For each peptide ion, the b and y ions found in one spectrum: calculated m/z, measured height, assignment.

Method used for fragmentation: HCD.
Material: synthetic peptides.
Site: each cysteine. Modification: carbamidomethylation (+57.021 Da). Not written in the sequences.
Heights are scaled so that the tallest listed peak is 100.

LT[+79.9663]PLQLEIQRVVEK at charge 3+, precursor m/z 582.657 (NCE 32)
147.113|14% y1
276.155|8% y2
295.105|21% b2
375.224|6% y3
436.272|4% y7^2
500.793|6% y8^2
557.335|15% y9^2
621.364|34% y10^2
630.393|5% y5
677.906|35% y11^2
726.433|100% y12^2
758.452|7% y6
871.536|10% y7
1000.579|14% y8
1113.663|11% y9
1241.721|9% y10

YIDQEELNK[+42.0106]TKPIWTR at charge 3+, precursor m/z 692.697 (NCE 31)
175.119|4% y1
276.167|4% y2
277.155|11% b2
392.182|5% b3
462.246|8% y3
520.240|1% b4
536.319|4% y8^2
593.341|9% y9^2
649.883|14% y10^2
672.383|48% y5
714.404|19% y11^2
778.925|22% y12^2
800.478|9% y6
842.954|17% y13^2
900.468|100% y14^2
900.962|35% b14^2
901.525|19% y7
951.486|1% b15^2
957.010|11% y15^2
1071.631|10% y8
1185.674|11% y9
1298.758|7% y10
1427.801|1% y11
1556.843|2% y12

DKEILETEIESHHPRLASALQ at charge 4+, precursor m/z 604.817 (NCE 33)
147.076|100% y1
187.090|2% b3^2
244.129|28% b2
260.160|9% y2
373.172|26% b3
486.256|22% b4
565.315|2% y10^2
599.340|15% b5
608.831|2% y11^2
643.334|2% b16^3
667.013|2% b17^3
673.352|3% y12^2
682.032|2% y18^3
696.024|18% b18^3
719.703|43% b19^3
728.383|6% b6
729.894|8% y13^2
757.397|13% b20^3
781.378|5% b13^2
794.416|4% y14^2
829.430|2% b7
844.939|4% y15^2
855.505|4% y8
909.461|2% y16^2
1043.532|5% b18^2
1071.557|3% b9
1079.050|18% b19^2